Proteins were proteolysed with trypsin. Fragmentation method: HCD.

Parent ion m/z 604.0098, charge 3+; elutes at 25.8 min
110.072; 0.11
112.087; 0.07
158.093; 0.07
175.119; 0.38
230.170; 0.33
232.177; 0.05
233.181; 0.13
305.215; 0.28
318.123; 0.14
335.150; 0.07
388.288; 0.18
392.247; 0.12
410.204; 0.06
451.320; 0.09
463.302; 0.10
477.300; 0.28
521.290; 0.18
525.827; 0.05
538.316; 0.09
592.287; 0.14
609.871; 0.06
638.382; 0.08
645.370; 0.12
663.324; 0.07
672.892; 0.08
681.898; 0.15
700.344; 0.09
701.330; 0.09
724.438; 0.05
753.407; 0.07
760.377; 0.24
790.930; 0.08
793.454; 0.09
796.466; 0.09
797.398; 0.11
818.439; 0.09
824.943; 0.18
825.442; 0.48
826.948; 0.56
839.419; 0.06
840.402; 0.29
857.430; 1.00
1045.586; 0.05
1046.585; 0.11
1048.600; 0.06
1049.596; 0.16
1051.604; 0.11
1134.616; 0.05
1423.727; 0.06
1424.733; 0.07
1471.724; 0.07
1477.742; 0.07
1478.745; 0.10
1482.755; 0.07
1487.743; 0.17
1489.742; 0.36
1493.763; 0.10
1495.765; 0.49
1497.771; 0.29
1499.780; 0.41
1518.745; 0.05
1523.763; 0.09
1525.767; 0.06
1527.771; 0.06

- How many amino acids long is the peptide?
  A total of 11 residues.

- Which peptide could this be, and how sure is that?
  [TMTpro]-SEK[TMTpro]PPAGSIC[Carbamidomethyl]R
Probability correct: 0.99

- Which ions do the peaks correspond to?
  112.09 R-17 immonium, 158.09 y1-17, 175.12 y1, 305.22 cleaved tag, 318.12 y2-17, 335.15 y2, 392.25 b1, 410.20 internal PPAGS, 477.30 b3^2+, 521.29 b2, 525.83 b4^2+, 592.29 y5, 609.87 b6^2+, 638.38 b7^2+, 645.37 y9^2+, 663.32 y6, 672.89 b8-18^2+, 681.90 b8^2+, 760.38 y7, 839.42 y8-18, 840.40 y8-17, 857.43 y8

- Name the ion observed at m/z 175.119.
  m/z 175.119 corresponds to y1, i.e. the last residue (R), charge 1+.